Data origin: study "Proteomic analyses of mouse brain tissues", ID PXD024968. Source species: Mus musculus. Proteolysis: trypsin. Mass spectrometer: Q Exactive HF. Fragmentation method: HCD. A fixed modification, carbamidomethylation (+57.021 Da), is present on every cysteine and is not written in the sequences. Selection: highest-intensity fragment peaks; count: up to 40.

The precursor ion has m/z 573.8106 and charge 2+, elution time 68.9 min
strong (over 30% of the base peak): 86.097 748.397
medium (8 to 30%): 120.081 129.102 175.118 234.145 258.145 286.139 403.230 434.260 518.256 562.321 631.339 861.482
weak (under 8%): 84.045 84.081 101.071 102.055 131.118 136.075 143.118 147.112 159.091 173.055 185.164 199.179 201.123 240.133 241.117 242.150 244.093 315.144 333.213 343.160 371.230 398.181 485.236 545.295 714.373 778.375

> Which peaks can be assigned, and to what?
147.112 y1, 234.145 y2, 333.213 y3, 434.260 y4, 562.321 y5, 748.397 y6, 861.482 y7, 173.055 b2, 286.139 b3, 129.102 y1-H2O, 545.295 y5-NH3, 258.145 a3, 201.123 internal-TV, 315.144 internal-WQ, 84.045 Imm-Q-NH3, 84.081 Imm-K-NH3, 86.097 Imm-L/I, 101.071 Imm-Q, 159.091 Imm-W

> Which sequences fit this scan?
N[Deamidated]GILWQTVSK 0.98

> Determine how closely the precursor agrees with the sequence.
Calculated m/z: 573.8113; error: -1.2 ppm.